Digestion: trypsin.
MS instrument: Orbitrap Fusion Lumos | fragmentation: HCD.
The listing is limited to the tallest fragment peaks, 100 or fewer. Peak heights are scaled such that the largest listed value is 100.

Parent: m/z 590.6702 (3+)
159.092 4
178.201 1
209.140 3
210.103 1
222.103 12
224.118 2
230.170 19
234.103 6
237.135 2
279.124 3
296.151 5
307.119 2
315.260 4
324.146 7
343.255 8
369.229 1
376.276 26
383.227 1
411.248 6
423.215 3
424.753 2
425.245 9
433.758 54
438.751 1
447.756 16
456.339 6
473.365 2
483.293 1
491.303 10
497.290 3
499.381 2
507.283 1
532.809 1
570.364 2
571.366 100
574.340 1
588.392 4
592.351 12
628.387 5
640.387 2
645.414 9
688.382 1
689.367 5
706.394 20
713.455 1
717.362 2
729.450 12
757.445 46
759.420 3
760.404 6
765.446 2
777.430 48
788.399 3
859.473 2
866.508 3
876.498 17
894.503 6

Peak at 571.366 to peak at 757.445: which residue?
gap=186.079; residue=tryptophan (W); residue mass=186.079

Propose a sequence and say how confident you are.
[TMT6plex]-ILDWHVANTDK[TMT6plex]
Assignment confidence: very strong, 99%

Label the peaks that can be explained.
imm(W)	159.092
int. HV-CO	209.140
intact tag	230.170
int. HV	237.135
int. WH-CO	296.151
a1	315.260
int. WH	324.146
b1	343.255
y1	376.276
int. WHV	423.215
y6 2+	438.751
b5 2+	447.756
b2	456.339
y2	491.303
b6 2+	497.290
y7 2+	507.283
b7 2+	532.809
b3	571.366
y3-H2O	574.340
y3	592.351
y4-H2O	688.382
y4-NH3	689.367
y4	706.394
a4	729.450
b4	757.445
y5-H2O	759.420
y5-NH3	760.404
y5	777.430
y6-NH3	859.473
a5	866.508
y6	876.498
b5	894.503

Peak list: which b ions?
b1, b2, b3, b4, b5, b6 and b7.

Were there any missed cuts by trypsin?
No missed sites.

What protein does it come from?
Transaldolase (Taldo1, Q93092), residues 193 to 203.

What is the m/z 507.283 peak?
The signal at m/z 507.283 is annotated y7 2+: the last 7 residues (HVANTDK), charge 2+.